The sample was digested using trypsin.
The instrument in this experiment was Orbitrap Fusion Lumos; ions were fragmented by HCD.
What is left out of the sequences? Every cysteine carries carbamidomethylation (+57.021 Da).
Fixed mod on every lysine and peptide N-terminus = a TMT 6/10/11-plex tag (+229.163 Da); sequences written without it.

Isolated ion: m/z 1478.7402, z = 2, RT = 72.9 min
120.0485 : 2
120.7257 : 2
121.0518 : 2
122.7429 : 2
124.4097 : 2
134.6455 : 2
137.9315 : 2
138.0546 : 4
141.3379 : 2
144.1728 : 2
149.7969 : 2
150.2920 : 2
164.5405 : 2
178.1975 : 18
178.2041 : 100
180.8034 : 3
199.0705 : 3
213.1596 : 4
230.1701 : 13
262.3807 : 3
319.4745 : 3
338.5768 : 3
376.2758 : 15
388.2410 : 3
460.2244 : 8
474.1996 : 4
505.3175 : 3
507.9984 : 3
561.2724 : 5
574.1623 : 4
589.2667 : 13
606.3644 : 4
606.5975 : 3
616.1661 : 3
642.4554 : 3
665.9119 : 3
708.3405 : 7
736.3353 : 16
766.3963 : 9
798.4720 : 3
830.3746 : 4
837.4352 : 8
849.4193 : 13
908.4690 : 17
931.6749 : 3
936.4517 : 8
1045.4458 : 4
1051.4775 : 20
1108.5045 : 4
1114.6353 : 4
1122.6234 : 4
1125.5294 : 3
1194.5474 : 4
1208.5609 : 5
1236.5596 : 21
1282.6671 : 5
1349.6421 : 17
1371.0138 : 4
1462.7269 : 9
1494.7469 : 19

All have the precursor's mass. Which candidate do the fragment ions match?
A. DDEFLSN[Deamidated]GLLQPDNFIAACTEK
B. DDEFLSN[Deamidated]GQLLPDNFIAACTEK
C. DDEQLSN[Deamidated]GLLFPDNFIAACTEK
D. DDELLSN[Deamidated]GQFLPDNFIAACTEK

The peptide is DDEFLSN[Deamidated]GQLLPDNFIAACTEK (B). Matched b and y fragment ions: 16 for A, 18 for B, 11 for C and 12 for D.

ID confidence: 99%
Peak assignments: 230.1701 [tag ion], 376.2758 [y1], 460.2244 [b2], 474.1996 [internal PDNF], 505.3175 [y2], 561.2724 [a3], 589.2667 [b3], 606.3644 [y3], 708.3405 [a4], 736.3353 [b4], 766.3963 [y4], 837.4352 [y5], 849.4193 [b5], 908.4690 [y6], 936.4517 [b6], 1051.4775 [b7], 1108.5045 [b8], 1208.5609 [a9], 1236.5596 [b9], 1282.6671 [y9], 1349.6421 [b10], 1462.7269 [b11], 1494.7469 [y11]